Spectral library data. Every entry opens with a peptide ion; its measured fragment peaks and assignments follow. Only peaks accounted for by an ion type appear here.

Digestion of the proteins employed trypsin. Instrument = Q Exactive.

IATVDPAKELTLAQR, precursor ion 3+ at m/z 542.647
{157.1327, 43} (a2+);{173.1275, 15} (int(TV-CO));{175.1176, 13} (y1+);{185.1275, 37} (b2+);{201.1222, 10} (int(TV));{297.1901, 3} (int(PAK));{374.2133, 20} (y3+);{479.7852, 8} (y8++);
{487.2951, 22} (y4+);{563.8287, 100} (y10++);{588.3417, 40} (y5+);{621.3428, 30} (y11++);{701.4260, 32} (y6+);{721.3987, 55} (y13++);{747.9167, 7} (y14-H2O++);{748.4135, 8} (y14-H2O++ 13C);
{756.9175, 46} (y14++);{830.4677, 42} (y7+);{958.5580, 3} (y8+);{1126.6484, 13} (y10+)
Reliability: 99%